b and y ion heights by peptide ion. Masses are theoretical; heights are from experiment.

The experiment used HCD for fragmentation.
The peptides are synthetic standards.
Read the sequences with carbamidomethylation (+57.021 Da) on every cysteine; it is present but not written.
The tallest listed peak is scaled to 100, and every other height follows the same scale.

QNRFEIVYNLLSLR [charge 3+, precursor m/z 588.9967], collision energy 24
(175.12 m/z, 4) (y1), (288.20 m/z, 6) (y2), (301.21 m/z, 4) (y5^2), (338.16 m/z, 10) (b5^2), (358.23 m/z, 3) (y6^2), (375.24 m/z, 49) (y3), (394.71 m/z, 37) (b6^2), (439.76 m/z, 21) (y7^2),
(444.24 m/z, 34) (b7^2), (488.32 m/z, 100) (y4), (525.77 m/z, 17) (b8^2), (582.79 m/z, 41) (b9^2), (601.40 m/z, 46) (y5), (639.34 m/z, 29) (b10^2), (675.32 m/z, 29) (b5), (695.88 m/z, 3) (b11^2),
(715.45 m/z, 77) (y6), (788.40 m/z, 74) (b6), (818.96 m/z, 2) (y13^2), (878.51 m/z, 88) (y7), (887.47 m/z, 73) (b7), (977.58 m/z, 15) (y8), (1050.54 m/z, 14) (b8), (1164.58 m/z, 10) (b9),
(1277.66 m/z, 2) (b10)

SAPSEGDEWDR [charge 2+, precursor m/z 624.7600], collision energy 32
(159.08 m/z, 7) (b2), (175.12 m/z, 12) (y1), (290.15 m/z, 3) (y2), (476.23 m/z, 7) (y3), (545.73 m/z, 100) (y9^2), (581.24 m/z, 2) (y10^2), (605.27 m/z, 15) (y4), (720.29 m/z, 5) (y5),
(777.32 m/z, 32) (y6), (906.36 m/z, 33) (y7), (993.39 m/z, 61) (y8), (1090.44 m/z, 21) (y9)

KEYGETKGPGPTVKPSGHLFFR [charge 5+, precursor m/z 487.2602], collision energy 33
(175.12 m/z, 29) (y1), (258.14 m/z, 7) (b2), (291.67 m/z, 5) (y4^2), (320.84 m/z, 10) (y8^3), (322.19 m/z, 22) (y2), (360.20 m/z, 15) (y5^2), (363.54 m/z, 5) (y9^3), (388.71 m/z, 12) (y6^2),
(421.21 m/z, 7) (b3), (432.23 m/z, 20) (y7^2), (447.22 m/z, 2) (b8^2), (462.59 m/z, 17) (y12^3), (469.26 m/z, 71) (y3), (478.23 m/z, 5) (b4), (480.76 m/z, 100) (y8^2), (481.60 m/z, 12) (y13^3),
(513.95 m/z, 17) (y14^3), (524.26 m/z, 7) (b10^2), (532.96 m/z, 24) (y15^3), (544.80 m/z, 22) (y9^2), (571.97 m/z, 5) (b17^3), (575.66 m/z, 7) (y16^3), (582.34 m/z, 37) (y4), (594.34 m/z, 5) (y10^2),
(607.27 m/z, 10) (b5), (609.34 m/z, 7) (y17^3), (617.65 m/z, 5) (b18^3), (623.31 m/z, 5) (b12^2), (644.86 m/z, 2) (y11^2), (671.36 m/z, 7) (y19^3), (693.39 m/z, 7) (y12^2), (708.32 m/z, 5) (b6),
(719.40 m/z, 5) (y5), (721.90 m/z, 15) (y13^2), (776.42 m/z, 7) (y6), (798.94 m/z, 10) (y15^2), (863.45 m/z, 10) (y7), (960.51 m/z, 24) (y8)

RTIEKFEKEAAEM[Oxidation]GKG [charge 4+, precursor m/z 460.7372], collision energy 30
(186.12 m/z, 25) (b3^2), (204.13 m/z, 11) (y2), (204.60 m/z, 2) (y4^2), (250.65 m/z, 2) (b4^2), (258.16 m/z, 14) (b2), (259.15 m/z, 1) (b6^3), (261.16 m/z, 31) (y3), (269.12 m/z, 2) (y5^2),
(304.64 m/z, 7) (y6^2), (314.69 m/z, 2) (b5^2), (340.16 m/z, 2) (y7^2), (371.24 m/z, 60) (b3), (387.88 m/z, 15) (b9^3), (388.23 m/z, 23) (b6^2), (404.86 m/z, 4) (y11^3), (408.19 m/z, 36) (y4),
(411.56 m/z, 25) (b10^3), (435.24 m/z, 16) (b11^3), (447.56 m/z, 7) (y12^3), (452.75 m/z, 17) (b7^2), (468.73 m/z, 15) (y9^2), (478.25 m/z, 12) (b12^3), (500.28 m/z, 100) (b4), (516.80 m/z, 26) (b8^2),
(527.26 m/z, 8) (b13^3), (528.26 m/z, 3) (y14^3), (533.25 m/z, 13) (y10^2), (537.23 m/z, 29) (y5), (546.27 m/z, 5) (b14^3), (581.32 m/z, 19) (b9^2), (606.78 m/z, 35) (y11^2), (608.27 m/z, 24) (y6),
(616.84 m/z, 25) (b10^2), (628.38 m/z, 30) (b5), (652.35 m/z, 24) (b11^2), (670.83 m/z, 11) (y12^2), (679.31 m/z, 17) (y7), (716.88 m/z, 16) (b12^2), (735.35 m/z, 3) (y13^2), (808.35 m/z, 7) (y8),
(904.49 m/z, 7) (b7), (936.45 m/z, 3) (y9)

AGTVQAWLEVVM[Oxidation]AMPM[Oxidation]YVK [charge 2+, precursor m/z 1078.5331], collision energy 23
(147.11 m/z, 5) (y1), (246.18 m/z, 5) (y2), (329.18 m/z, 5) (b4), (457.24 m/z, 10) (b5), (528.28 m/z, 15) (b6), (653.33 m/z, 100) (y5), (714.36 m/z, 20) (b7), (784.37 m/z, 25) (y6),
(827.44 m/z, 20) (b8), (855.41 m/z, 15) (y7), (914.45 m/z, 10) (y15^2), (956.48 m/z, 15) (b9), (1002.45 m/z, 35) (y8), (1055.55 m/z, 25) (b10), (1101.51 m/z, 35) (y9), (1154.62 m/z, 15) (b11),
(1200.58 m/z, 20) (y10), (1301.66 m/z, 5) (b12), (1329.63 m/z, 35) (y11), (1372.69 m/z, 15) (b13), (1442.71 m/z, 25) (y12), (1503.73 m/z, 20) (b14), (1628.79 m/z, 15) (y13), (1699.83 m/z, 10) (y14)

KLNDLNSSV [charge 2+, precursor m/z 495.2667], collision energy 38
(118.09 m/z, 95) (y1), (205.12 m/z, 70) (y2), (236.13 m/z, 2) (b4^2), (242.19 m/z, 9) (b2), (292.15 m/z, 4) (y3), (349.70 m/z, 2) (b6^2), (356.23 m/z, 21) (b3), (393.21 m/z, 5) (b7^2),
(471.26 m/z, 100) (b4), (584.34 m/z, 57) (b5), (698.38 m/z, 31) (b6), (785.42 m/z, 14) (b7), (872.45 m/z, 5) (b8)

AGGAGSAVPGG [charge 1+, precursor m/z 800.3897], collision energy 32
(186.09 m/z, 8) (b3), (230.11 m/z, 62) (y3), (257.12 m/z, 19) (b4), (314.15 m/z, 30) (b5), (329.18 m/z, 23) (y4), (401.18 m/z, 30) (b6), (472.22 m/z, 100) (b7), (571.28 m/z, 58) (b8),
(668.34 m/z, 4) (b9)

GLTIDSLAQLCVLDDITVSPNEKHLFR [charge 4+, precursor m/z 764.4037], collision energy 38
(171.11 m/z, 32) (b2), (175.12 m/z, 39) (y1), (272.16 m/z, 40) (b3), (322.19 m/z, 22) (y2), (435.27 m/z, 23) (y3), (472.26 m/z, 7) (y7^2), (500.27 m/z, 7) (b5), (520.79 m/z, 39) (y8^2),
(564.30 m/z, 49) (y9^2), (572.33 m/z, 38) (y4), (587.30 m/z, 6) (b6), (613.84 m/z, 9) (y10^2), (664.36 m/z, 30) (y11^2), (700.43 m/z, 32) (y5), (719.38 m/z, 4) (y18^3), (720.90 m/z, 9) (y12^2),
(771.42 m/z, 8) (b8), (778.41 m/z, 11) (y13^2), (829.47 m/z, 10) (y6), (835.93 m/z, 15) (y14^2), (892.47 m/z, 11) (y15^2), (942.00 m/z, 6) (y16^2), (943.51 m/z, 15) (y7), (1022.02 m/z, 5) (y17^2),
(1040.56 m/z, 88) (y8), (1078.56 m/z, 5) (y18^2), (1127.60 m/z, 100) (y9), (1226.66 m/z, 35) (y10), (1310.67 m/z, 4) (b24^2), (1327.71 m/z, 41) (y11), (1440.80 m/z, 9) (y12), (1555.82 m/z, 6) (y13),
(1670.85 m/z, 6) (y14), (1783.93 m/z, 4) (y15)

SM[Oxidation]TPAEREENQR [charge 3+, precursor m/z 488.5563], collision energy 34
(175.12 m/z, 5) (y1), (235.07 m/z, 16) (b2), (303.18 m/z, 2) (y2), (336.12 m/z, 4) (b3), (416.21 m/z, 8) (y6^2), (417.22 m/z, 4) (y3), (480.73 m/z, 4) (y7^2), (516.25 m/z, 16) (y8^2),
(546.26 m/z, 3) (y4), (564.77 m/z, 100) (y9^2), (615.30 m/z, 50) (y10^2), (675.31 m/z, 3) (y5), (688.81 m/z, 1) (y11^2)

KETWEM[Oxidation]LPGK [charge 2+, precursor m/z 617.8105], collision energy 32
(147.11 m/z, 12) (y1), (204.13 m/z, 17) (y2), (258.14 m/z, 12) (b2), (301.19 m/z, 100) (y3), (359.19 m/z, 6) (b3), (411.18 m/z, 3) (b6^2), (414.27 m/z, 11) (y4), (545.27 m/z, 3) (b4),
(561.31 m/z, 9) (y5), (674.31 m/z, 4) (b5), (690.35 m/z, 11) (y6), (821.35 m/z, 6) (b6), (876.43 m/z, 11) (y7), (934.43 m/z, 14) (b7), (977.48 m/z, 23) (y8), (1088.51 m/z, 4) (b9),
(1106.52 m/z, 14) (y9)

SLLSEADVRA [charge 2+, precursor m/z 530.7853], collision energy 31
(201.12 m/z, 70) (b2), (246.16 m/z, 4) (y2), (314.21 m/z, 9) (b3), (345.22 m/z, 46) (y3), (401.24 m/z, 2) (b4), (430.73 m/z, 3) (y8^2), (460.25 m/z, 9) (y4), (531.29 m/z, 26) (y5),
(660.33 m/z, 29) (y6), (747.36 m/z, 100) (y7), (860.45 m/z, 58) (y8)

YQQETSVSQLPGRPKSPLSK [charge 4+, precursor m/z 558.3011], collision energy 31
(147.11 m/z, 6) (y1), (234.14 m/z, 10) (y2), (292.13 m/z, 13) (b2), (356.22 m/z, 7) (y10^3), (420.19 m/z, 5) (b3), (444.28 m/z, 6) (y4), (465.61 m/z, 3) (y13^3), (485.30 m/z, 2) (y9^2),
(531.31 m/z, 3) (y5), (533.82 m/z, 100) (y10^2), (549.23 m/z, 5) (b4), (590.36 m/z, 24) (y11^2), (650.28 m/z, 3) (b5), (654.39 m/z, 11) (y12^2), (697.91 m/z, 41) (y13^2), (737.31 m/z, 8) (b6),
(747.44 m/z, 5) (y14^2), (790.96 m/z, 4) (y15^2), (836.38 m/z, 2) (b7), (841.48 m/z, 1) (y16^2), (1066.64 m/z, 6) (y10)